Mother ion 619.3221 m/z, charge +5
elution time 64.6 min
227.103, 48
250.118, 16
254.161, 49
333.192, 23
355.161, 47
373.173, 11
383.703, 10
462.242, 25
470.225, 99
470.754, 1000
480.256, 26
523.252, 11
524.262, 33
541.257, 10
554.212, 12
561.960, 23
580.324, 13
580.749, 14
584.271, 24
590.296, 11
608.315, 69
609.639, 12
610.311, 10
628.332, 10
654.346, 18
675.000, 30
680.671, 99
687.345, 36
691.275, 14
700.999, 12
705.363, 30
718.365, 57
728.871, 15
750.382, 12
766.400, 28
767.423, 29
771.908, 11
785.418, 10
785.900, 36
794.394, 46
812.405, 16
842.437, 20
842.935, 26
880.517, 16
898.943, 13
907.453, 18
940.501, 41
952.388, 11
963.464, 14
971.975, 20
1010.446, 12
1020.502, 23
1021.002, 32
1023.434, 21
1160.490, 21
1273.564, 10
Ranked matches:
1. IPEQSVLLLHAC(cam)AHNPTGVDPRPEQWK: 0.90
Modifications: carbamidomethylation on C12; Formula: C137H214N40O40S; Precursor error: +2.6 ppm; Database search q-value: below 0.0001; Species: Mus musculus; Neutral mass: 3091.574 Da
Peaks accounted for: 227.103 = internal-PE, 254.161 = internal-PR, 333.192 = y2, 355.161 = internal-PEQ, 373.173 = internal-TGVD, 462.242 = y7-NH3^2+, 470.225 = internal-PTGVD, 470.754 = y7^2+, 480.256 = internal-PRPE, 561.960 = b15^3+, 590.296 = y4, 608.315 = internal-PRPEQ, 654.346 = b6, 687.345 = y5, 705.363 = y12^2+, 718.365 = b20^3+, 767.423 = b7, 785.418 = b14^2+, 794.394 = internal-PRPEQW, 842.437 = b15^2+, 842.935 = b15^2+ isotope, 880.517 = b8, 940.501 = y7

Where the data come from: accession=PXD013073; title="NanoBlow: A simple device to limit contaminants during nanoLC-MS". Taxonomy: Mus musculus. The sample: material: brain tryptic digest; dose: 100 ng peptide injected. The proteins were cleaved with trypsin. Spectra were acquired by HCD fragmentation; the instrument was Q Exactive.